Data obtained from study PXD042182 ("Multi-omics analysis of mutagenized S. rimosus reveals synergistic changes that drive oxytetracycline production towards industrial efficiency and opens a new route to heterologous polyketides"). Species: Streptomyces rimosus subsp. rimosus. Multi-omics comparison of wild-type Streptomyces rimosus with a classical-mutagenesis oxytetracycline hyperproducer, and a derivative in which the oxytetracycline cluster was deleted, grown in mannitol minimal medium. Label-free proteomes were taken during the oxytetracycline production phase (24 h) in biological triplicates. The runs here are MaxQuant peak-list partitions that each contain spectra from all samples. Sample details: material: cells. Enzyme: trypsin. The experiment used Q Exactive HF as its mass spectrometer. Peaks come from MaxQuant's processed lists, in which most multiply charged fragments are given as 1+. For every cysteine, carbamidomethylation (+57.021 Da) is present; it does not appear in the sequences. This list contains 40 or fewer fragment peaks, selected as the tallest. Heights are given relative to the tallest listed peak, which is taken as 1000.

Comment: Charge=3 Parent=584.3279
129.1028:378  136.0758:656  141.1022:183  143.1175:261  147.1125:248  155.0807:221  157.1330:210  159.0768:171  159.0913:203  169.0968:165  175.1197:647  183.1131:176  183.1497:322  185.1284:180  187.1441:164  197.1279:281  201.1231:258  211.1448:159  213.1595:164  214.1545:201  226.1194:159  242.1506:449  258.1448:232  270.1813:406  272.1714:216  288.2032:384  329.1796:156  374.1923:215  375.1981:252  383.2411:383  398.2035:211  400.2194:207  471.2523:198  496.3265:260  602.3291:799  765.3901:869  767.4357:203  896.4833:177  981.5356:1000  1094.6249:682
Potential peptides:
1. SGLSALQLGDEAILHVK - fairly high, 90%
Modifications: none; Intensity explained: 30%; Protein: Lysine--tRNA ligase (lysX1, A0ABY3YUJ0); Position in protein: 331-347; Taxon: Streptomyces rimosus
Annotated peaks: 129.1028 -> y(1)-H2O, 147.1125 -> y(1), 258.1448 -> b(3), 329.1796 -> internal GLSA, 383.2411 -> y(3), 398.2035 -> b(5)-H2O, 400.2194 -> internal SALQ, 496.3265 -> y(4), 981.5356 -> y(9), 1094.6249 -> y(10)